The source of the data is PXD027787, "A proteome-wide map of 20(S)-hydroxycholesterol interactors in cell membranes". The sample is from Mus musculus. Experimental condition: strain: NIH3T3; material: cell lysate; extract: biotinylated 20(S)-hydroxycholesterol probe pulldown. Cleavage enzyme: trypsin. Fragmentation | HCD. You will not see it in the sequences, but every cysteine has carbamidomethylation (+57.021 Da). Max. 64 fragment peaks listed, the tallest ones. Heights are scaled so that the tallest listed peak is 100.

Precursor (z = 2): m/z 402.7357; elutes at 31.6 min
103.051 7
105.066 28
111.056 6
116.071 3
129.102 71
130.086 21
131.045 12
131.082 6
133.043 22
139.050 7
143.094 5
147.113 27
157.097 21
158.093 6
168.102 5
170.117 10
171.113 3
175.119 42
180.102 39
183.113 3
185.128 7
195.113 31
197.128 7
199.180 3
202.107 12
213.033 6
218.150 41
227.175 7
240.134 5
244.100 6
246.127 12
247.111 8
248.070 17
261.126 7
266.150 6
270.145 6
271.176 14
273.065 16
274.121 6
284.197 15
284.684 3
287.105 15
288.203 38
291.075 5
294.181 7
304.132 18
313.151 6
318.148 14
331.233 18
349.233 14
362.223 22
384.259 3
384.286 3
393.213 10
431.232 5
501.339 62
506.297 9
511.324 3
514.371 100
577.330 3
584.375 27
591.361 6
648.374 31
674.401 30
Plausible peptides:
  [+43.0058]-LM[+15.9949]VALAK, probability 80%
Precursor neutral mass: 803.457 Da
Annotation: [(129.102, "a1"), (130.086, "y1-NH3"), (147.113, "y1"), (157.097, "b1"), (218.150, "y2"), (240.134, "b2-CH4SO"), (284.197, "int(VAL)"), (304.132, "b2"), (318.148, "int(M[+15.9949]VA)"), (331.233, "y3"), (384.259, "y4-H2O"), (431.232, "int(M[+15.9949]VAL)"), (501.339, "y5"), (584.375, "y6-CH4SO"), (648.374, "y6")]